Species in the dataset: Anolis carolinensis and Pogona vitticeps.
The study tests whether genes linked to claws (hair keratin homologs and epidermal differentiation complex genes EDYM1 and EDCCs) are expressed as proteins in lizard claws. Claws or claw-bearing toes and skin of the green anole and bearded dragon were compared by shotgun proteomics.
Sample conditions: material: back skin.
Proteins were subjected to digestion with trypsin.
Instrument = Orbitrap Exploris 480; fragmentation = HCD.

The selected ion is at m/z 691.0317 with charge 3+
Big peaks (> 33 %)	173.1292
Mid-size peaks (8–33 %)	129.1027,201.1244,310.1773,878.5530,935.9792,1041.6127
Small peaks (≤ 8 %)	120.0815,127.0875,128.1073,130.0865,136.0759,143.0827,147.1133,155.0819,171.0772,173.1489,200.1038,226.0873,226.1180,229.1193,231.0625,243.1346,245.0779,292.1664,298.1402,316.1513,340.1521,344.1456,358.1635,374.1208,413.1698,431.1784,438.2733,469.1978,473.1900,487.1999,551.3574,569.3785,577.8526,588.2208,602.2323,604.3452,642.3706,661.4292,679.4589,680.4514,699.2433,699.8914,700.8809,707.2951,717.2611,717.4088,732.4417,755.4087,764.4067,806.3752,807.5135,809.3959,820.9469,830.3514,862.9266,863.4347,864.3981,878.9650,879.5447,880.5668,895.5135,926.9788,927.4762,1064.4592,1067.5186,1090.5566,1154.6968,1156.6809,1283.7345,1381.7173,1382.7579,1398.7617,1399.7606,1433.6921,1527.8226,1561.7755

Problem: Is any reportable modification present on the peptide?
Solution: No reportable modification.

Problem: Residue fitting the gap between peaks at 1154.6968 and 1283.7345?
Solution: The difference is 129.0377, which corresponds to glutamate (E), residue mass 129.0426.

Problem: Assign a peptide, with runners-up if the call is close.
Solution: SIDDLEDELYAQKLKYK
P(correct): 0.99

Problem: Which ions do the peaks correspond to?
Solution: y1 = 147.1133; y2 = 310.1773; y3 = 438.2733; y4 = 551.3574; y5 = 679.4589; y6 = 807.5135; y7 = 878.5530; y8 = 1041.6127; y9 = 1154.6968; y9²⁺ = 577.8526; y10 = 1283.7345; y10²⁺ = 642.3706; y11 = 1398.7617; y11²⁺ = 699.8914; y12 = 1527.8226; y12²⁺ = 764.4067; y13²⁺ = 820.9469; y15²⁺ = 935.9792; b2 = 201.1244; b3 = 316.1513; b4 = 431.1784; y1-H2O = 129.1027; y1-NH3 = 130.0865; y2-H2O = 292.1664; y12-H2O²⁺ = 755.4087; y15-H2O²⁺ = 926.9788; b3-H2O = 298.1402; b4-H2O = 413.1698; a2 = 173.1292; int AQ = 200.1038; int ID = 229.1193; int DD = 231.0625; int LE = 243.1346; int ED = 245.0779; int DLE-H2O = 340.1521; int IDD = 344.1456; int DLE = 358.1635; int EDE = 374.1208; int DDLE = 473.1900; Imm-Y = 136.0759; y15-H2O²⁺ iso1 = 927.4762; y11 iso1 = 1399.7606

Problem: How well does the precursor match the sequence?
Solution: The error is +10.2 ppm, given a calculated m/z of 691.0246.

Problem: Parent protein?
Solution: Tropomyosin 1 (H9GKH1, Anolis carolinensis), residues 113 to 129; it is shared, with other genes numbering 1.